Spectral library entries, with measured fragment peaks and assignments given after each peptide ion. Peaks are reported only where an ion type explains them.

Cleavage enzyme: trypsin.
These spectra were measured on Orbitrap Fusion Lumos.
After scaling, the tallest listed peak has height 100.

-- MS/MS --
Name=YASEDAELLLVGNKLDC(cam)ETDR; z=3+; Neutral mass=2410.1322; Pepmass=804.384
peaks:
136.076 <100> "immonium Y"
159.076 <3> "internal AS"
175.119 <12> "y1"
187.072 <3> "internal DA"
189.087 <6> "internal SE-CO"
199.071 <3> "internal SE-H2O"
199.180 <3> "internal LL-CO"
201.087 <4> "internal AE"
207.112 <72> "a2"
217.082 <7> "internal SE"
227.176 <5> "internal LL"
235.107 <32> "b2"
243.136 <3> "internal EL"
304.128 <5> "b3-H2O"
314.098 <2> "internal SED-H2O"
314.170 <7> "internal AEL"
316.113 <12> "internal EDA"
322.139 <6> "b3"
332.109 <13> "internal SED"
356.217 <4> "internal ELL"
391.192 <6> "y3"
403.145 <7> "internal ASED"
427.253 <4> "internal AELL"
429.198 <11> "internal DAEL"
680.265 <30> "y5"
795.292 <20> "y6"
908.378 <24> "y7"
1036.474 <12> "y8"
1150.509 <13> "y9"
1190.516 <6> "y10-NH3"
1207.535 <85> "y10"
1289.573 <5> "y11-NH3"
1306.602 <57> "y11"
1419.685 <54> "y12"
1532.774 <32> "y13"
1645.859 <20> "y14"
1774.895 <13> "y15"
1960.960 <20> "y17"
2089.994 <10> "y18"
Estimated confidence: 99%

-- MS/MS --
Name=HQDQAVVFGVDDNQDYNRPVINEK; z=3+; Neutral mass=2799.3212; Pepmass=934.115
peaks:
101.071 <7> "immonium Q"
110.071 <84> "immonium H"
120.080 <24> "immonium F"
129.102 <25> "y1-H2O"
130.085 <14> "y1-NH3"
136.075 <8> "immonium Y"
147.113 <21> "y1"
205.096 <8> "internal FG"
216.099 <7> "internal QD-CO"
244.092 <32> "internal QD"
247.144 <6> "internal VF"
248.113 <8> "b2-H2O"
249.098 <34> "b2-NH3"
258.143 <25> "y2-H2O"
266.124 <59> "b2"
276.154 <14> "y2"
299.170 <8> "internal QAV"
304.166 <8> "internal VFG"
315.129 <36> "internal DQA"
363.138 <21> "b3-H2O"
372.150 <9> "internal QDQ"
373.171 <15> "y3-NH3"
381.151 <25> "b3"
390.196 <40> "y3"
414.195 <23> "internal DQAV"
419.193 <9> "internal FGVD"
443.187 <9> "internal QDQA"
503.282 <18> "y4"
509.211 <31> "b4"
552.251 <12> "a5"
580.247 <64> "b5"
651.319 <22> "a6"
662.293 <8> "b6-NH3"
679.314 <100> "b6"
699.404 <20> "y6"
745.367 <7> "y12^2"
750.391 <8> "a7"
778.380 <62> "b7"
855.494 <7> "y7"
925.446 <16> "b8"
969.531 <14> "y8"
982.472 <21> "b9"
1132.604 <43> "y9"
1230.598 <7> "y10-NH3"
1247.620 <16> "y10"
1489.726 <19> "y12"
1604.759 <15> "y13"
Estimated confidence: 99%

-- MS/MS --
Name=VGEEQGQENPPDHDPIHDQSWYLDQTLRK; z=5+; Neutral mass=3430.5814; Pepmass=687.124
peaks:
101.071 <8> "immonium Q"
102.055 <12> "immonium E"
110.071 <12> "immonium H"
129.102 <7> "a2"
136.076 <26> "immonium Y"
157.097 <15> "b2"
159.076 <10> "internal GE-CO"
159.091 <12> "immonium W"
186.087 <12> "internal QG"
187.071 <19> "internal GE"
240.097 <12> "internal EQ-H2O"
244.092 <7> "internal EN"
253.093 <11> "internal DH"
258.108 <8> "internal EQ"
286.139 <10> "b3"
310.139 <6> "internal PPD"
316.112 <11> "internal GEE"
415.182 <8> "b4"
416.294 <7> "y3"
465.173 <6> "internal PDHD"
517.348 <16> "y4"
562.224 <28> "internal PPDHD"
628.379 <19> "y5-NH3"
645.402 <32> "y5"
760.431 <55> "y6"
873.515 <38> "y7"
941.975 <5> "y15-NH3^2"
1036.578 <35> "y8"
1222.646 <10> "y9"
1309.693 <11> "y10"
1437.752 <6> "y11"
1689.833 <27> "y13"
1899.965 <36> "y15"
2152.057 <15> "y17"
2364.128 <20> "y19"
2443.184 <8> "y20-H2O"
2461.186 <100> "y20"
Estimated confidence: 99%

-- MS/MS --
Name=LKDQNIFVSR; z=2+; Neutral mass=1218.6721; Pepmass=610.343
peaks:
175.119 <5> "y1"
225.160 <2> "b2-NH3"
242.186 <7> "b2"
244.092 <3> "internal DQ"
245.123 <2> "y2-NH3"
262.151 <6> "y2"
339.202 <1> "b3-H2O"
357.213 <6> "b3"
358.137 <2> "internal DQN"
361.219 <5> "y3"
471.218 <2> "internal DQNI"
508.287 <17> "y4"
599.314 <1> "b5"
601.824 <2> "p-NH3^2"
621.370 <12> "y5"
712.391 <1> "b6"
718.389 <2> "y6-NH3"
735.414 <18> "y6"
845.455 <2> "y7-H2O"
846.448 <8> "y7-NH3"
863.471 <31> "y7"
960.486 <1> "y8-H2O"
961.474 <6> "y8-NH3"
978.497 <100> "y8"
1089.569 <8> "y9-NH3"
1106.592 <43> "y9"
1219.680 <26> "p"
Estimated confidence: 99%